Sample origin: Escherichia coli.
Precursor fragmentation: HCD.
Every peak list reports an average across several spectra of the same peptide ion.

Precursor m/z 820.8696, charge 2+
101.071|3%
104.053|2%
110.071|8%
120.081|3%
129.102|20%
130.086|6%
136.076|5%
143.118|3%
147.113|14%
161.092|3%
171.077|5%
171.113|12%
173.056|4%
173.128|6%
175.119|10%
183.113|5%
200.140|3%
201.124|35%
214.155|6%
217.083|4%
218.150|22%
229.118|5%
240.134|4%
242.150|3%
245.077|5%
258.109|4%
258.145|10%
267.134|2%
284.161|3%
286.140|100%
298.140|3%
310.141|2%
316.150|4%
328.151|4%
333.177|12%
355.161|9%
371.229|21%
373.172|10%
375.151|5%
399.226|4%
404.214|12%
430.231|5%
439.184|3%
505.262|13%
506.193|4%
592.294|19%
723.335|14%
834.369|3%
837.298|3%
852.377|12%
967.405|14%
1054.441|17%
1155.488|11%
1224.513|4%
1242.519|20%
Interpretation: IGDISTSN[Deamidated]EMSTADAK
ID confidence: near certain, 99%
Runners-up: nothing close
Modified residues: deamidation on N8; Elemental formula: C65H109N17O30S; Calculated mass: 1639.7247 Da; Stretches of unproven order: I1-G2
Annotated peaks: 147.113: y1, 218.150: y2, 333.177: y3, 404.214: y4, 505.262: y5, 592.294: y6, 723.335: y7, 852.377: y8, 967.405: y9, 1054.441: y10, 1155.488: y11, 1242.519: y12, 171.113: b2, 286.140: b3, 399.226: b4, 129.102: y1-H2O, 130.086: y1-NH3, 200.140: y2-H2O, 201.124: y2-NH3, 316.150: y3-NH3, 834.369: y8-H2O, 1224.513: y12-H2O, 143.118: a2, 258.145: a3, 371.229: a4, 173.056: int GD, 217.083: int N[Deamidated]E-CO, 229.118: int DI, 245.077: int N[Deamidated]E, 258.109: int ADA, 373.172: int GDIS, 375.151: int STAD, 104.053: imm M